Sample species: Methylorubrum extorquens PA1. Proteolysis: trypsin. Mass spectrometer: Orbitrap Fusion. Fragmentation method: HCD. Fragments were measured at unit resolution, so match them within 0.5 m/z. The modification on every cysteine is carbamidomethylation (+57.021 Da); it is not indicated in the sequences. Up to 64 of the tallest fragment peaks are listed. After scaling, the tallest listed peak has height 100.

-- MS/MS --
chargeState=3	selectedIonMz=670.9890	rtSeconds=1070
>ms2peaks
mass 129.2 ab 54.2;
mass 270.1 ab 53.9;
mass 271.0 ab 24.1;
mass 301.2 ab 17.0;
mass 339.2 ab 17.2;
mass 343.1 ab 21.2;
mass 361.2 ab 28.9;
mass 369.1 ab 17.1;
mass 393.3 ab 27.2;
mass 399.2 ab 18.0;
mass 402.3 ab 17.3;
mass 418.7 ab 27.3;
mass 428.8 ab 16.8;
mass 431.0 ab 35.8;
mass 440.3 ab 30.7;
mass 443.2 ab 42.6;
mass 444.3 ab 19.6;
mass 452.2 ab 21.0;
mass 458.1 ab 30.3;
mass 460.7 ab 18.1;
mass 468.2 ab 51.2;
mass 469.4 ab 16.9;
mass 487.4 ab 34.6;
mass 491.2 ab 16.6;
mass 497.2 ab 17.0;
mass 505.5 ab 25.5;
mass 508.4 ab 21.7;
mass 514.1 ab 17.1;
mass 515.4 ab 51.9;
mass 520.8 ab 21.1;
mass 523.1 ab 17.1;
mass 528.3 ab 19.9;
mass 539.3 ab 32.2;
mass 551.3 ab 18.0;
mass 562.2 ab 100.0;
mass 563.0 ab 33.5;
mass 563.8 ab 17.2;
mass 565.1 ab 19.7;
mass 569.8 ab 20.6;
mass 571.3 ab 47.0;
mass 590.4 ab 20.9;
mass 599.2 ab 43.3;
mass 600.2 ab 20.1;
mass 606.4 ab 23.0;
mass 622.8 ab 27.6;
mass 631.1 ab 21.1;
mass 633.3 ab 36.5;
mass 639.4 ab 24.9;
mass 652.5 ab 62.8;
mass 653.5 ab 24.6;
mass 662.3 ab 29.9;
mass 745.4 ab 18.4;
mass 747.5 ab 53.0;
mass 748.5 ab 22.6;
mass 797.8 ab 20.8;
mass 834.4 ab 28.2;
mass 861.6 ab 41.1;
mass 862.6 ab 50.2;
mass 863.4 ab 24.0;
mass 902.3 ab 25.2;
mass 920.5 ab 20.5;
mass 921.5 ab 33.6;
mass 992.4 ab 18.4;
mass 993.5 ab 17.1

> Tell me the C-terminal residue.
Arginine, symbol R.

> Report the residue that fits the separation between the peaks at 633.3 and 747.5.
Difference 114.2, in line with asparagine (N) (residue mass 114.0).

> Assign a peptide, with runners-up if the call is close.
* VKSSMTNATVASSNAGSGGER | 99%

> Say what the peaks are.
361.2 y3 | 402.3 b4 | 497.2 y11^2 | 515.4 b5-H2O | 562.2 y6 | 563.0 y6 M+1 | 633.3 y7 | 747.5 y8 | 797.8 b17^2 | 834.4 y9 | 920.5 b9 | 921.5 y10 | 992.4 y11

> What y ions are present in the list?
y3, y6, y7, y8, y9, y10 and y11.

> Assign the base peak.
Peak at m/z 562.2, assigned y6: the last 6 residues (GSGGER), charge 1+.

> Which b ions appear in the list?
b4, b9 and b17.

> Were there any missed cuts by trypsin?
1, namely after K2.